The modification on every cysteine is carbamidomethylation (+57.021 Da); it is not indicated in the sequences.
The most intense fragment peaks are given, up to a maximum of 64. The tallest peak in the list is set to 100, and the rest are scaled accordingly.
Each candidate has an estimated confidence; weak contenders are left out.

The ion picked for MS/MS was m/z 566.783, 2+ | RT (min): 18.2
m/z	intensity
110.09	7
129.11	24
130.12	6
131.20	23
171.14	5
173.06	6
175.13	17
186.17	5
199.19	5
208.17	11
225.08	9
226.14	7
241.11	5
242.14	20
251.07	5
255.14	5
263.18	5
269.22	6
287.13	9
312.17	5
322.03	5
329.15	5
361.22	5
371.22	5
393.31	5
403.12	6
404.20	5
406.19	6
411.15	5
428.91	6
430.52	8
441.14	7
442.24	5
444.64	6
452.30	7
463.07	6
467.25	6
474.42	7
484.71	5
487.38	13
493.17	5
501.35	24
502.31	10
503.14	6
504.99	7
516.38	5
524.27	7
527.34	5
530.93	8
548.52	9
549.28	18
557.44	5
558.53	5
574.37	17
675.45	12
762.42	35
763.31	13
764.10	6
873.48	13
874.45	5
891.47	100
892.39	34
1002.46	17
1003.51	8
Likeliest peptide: LQESTSGTGPR
Assignment confidence: 99%
Formula: C45H77N15O19; Calculated mass: 1131.5520 Da; Share of listed intensity explained: 51%; Bonds covered: 6 of 10; From protein: Lymphoid enhancer-binding factor 1 (Lef1, P27782); Precursor neutral mass: 1131.551 Da
Fragment assignments: {"y1": 175.13, "y5": 487.38, "y6": 574.37, "y7": 675.45, "y8": 762.42, "y9": 891.47, "b2": 242.14, "b3": 371.22, "y2-NH3": 255.14, "y3-NH3": 312.17, "y9-H2O": 873.48, "y10-NH3": 1002.46, "y10-H2O++": 501.35, "b2-NH3": 225.08, "y8 isotope": 763.31, "y9 isotope": 892.39, "y10-NH3 isotope": 1003.51}

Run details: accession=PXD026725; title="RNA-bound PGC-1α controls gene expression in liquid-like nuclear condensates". Sample organism: Mus musculus. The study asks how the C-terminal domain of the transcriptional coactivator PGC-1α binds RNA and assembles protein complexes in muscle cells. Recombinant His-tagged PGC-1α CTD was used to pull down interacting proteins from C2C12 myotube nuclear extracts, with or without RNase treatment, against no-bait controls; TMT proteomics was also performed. Enzymatic digestion was performed using trypsin. Fragment m/z values are accurate only to about 0.5.